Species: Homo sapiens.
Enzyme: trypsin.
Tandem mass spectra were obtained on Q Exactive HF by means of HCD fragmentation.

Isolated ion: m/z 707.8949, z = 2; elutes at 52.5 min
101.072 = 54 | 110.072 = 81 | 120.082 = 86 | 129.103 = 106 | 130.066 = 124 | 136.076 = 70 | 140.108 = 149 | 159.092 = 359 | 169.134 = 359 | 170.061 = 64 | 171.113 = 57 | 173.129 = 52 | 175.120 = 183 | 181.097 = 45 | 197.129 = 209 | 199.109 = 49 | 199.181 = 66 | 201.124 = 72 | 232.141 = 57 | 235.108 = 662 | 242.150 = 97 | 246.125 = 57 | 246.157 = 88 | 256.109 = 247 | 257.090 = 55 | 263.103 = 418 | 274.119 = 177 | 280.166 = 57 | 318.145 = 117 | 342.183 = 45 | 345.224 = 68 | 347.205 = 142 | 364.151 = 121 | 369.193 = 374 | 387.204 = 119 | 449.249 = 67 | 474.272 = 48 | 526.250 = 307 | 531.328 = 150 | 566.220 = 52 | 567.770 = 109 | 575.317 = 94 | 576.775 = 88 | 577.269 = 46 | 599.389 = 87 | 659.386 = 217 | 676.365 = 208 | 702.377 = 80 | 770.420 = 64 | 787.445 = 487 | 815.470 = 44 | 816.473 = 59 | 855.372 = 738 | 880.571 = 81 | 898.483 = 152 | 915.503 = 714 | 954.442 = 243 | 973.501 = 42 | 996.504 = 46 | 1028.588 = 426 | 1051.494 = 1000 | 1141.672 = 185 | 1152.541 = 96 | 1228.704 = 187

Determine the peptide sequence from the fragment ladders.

For precursor m/z 707.8949 and charge 2+: neutral mass 1413.775 Da.

Reading from the C-terminal end, the y series starts at water plus a proton (19.018):
y1 175.120: +156.102 = R
y2 246.157: +71.037 = A
y3 347.205: +101.048 = T
y? 531.328: +184.123 = a gap that could be A + L/I
y? 659.386: +128.058 = Q
y? 787.445: +128.059 = Q
y? 915.503: +128.058 = Q
y? 1028.588: +113.085 = L/I
y? 1141.672: +113.084 = L/I
y? 1228.704: +87.032 = S
The gap from the last y ion to the whole peptide (MH+) is 186.08, which corresponds to W

Beginning at a proton (1.007), read the b ions from the N-terminus:
b2 274.119: +273.112 = a gap that could be S + W
b3 387.204: +113.085 = L/I

What the steps support is WSLLQQQ<184.123>TAR; they leave the rest open. L = Leu or Ile.

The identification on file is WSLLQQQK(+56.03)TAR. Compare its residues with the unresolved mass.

K(+56.03) accounts for the 184.123 gap (calc. 184.121).
The peptide's calculated mass is 1413.773 Da.

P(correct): 90%
Fragment ions: immonium Q = 101.072; immonium W = 159.092; y1 = 175.120; a2 = 246.125; y2 = 246.157; b2-H2O = 256.109; b2 = 274.119; y3 = 347.205; b3-H2O = 369.193; b3 = 387.204; y7-H2O++ = 449.249; y4 = 531.328; y5 = 659.386; y6-NH3 = 770.420; y6 = 787.445; y7-NH3 = 898.483; y7 = 915.503; y8 = 1028.588; y9 = 1141.672; y10 = 1228.704